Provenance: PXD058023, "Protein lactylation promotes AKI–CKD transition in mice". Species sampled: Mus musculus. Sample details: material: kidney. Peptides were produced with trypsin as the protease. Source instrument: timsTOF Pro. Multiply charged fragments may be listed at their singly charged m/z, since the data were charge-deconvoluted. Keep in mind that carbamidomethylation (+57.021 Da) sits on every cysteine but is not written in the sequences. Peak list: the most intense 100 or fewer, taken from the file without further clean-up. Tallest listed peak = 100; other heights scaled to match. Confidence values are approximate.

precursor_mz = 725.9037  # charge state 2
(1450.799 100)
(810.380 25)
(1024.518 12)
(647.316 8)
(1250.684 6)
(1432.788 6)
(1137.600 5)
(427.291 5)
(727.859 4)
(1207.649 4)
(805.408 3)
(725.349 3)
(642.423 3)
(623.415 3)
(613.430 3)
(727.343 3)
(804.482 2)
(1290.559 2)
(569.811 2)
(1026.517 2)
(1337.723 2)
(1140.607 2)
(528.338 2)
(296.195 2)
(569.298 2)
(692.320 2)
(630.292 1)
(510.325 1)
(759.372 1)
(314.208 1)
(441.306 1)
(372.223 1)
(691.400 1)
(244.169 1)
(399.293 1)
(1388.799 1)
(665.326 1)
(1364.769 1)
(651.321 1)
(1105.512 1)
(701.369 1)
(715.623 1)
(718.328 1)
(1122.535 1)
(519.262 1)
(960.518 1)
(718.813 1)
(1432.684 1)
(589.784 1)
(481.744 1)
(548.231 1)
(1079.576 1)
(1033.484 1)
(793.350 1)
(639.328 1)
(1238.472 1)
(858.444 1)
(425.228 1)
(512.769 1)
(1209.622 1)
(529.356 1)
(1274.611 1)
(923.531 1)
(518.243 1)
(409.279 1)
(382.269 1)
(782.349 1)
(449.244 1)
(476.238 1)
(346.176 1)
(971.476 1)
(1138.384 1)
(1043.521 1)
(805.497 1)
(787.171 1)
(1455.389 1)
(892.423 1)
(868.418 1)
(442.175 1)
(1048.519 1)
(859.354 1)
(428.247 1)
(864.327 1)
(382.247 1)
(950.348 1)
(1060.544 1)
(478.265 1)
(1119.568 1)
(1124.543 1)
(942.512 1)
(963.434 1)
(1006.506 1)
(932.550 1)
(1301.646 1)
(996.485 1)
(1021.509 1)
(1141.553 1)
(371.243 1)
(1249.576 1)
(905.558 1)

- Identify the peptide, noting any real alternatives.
  LSILK[hydroxyisobutyryl]YQM[Oxidation]QPK
ID confidence: 90%
Next best: none in contention

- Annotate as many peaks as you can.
  244.169 y2
296.195 b3-18
314.208 b3
372.223 y3
409.279 b4-18
427.291 b4
441.306 ILK[hydroxyisobutyryl] internal
512.769 y7(2+)
519.262 y4
528.338 SILK[hydroxyisobutyryl] internal
569.298 y8(2+)
623.415 b5-18
630.292 y5-17
647.316 y5
793.350 y6-17
804.482 b6
810.380 y6
932.550 b7
960.518 y7-64
1024.518 y7
1079.576 b8
1137.600 y8
1207.649 b9
1250.684 y9
1337.723 y10
1450.799 p

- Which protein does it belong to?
  Lambda-crystallin homolog (Cryl1, Q99KP3), residues 309 to 319.

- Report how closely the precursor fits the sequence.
  Computed m/z 725.9023, giving +1.9 ppm error.

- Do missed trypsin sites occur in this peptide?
  No.

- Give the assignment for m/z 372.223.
  m/z 372.223: y3, the last 3 residues (QPK), charge 1+.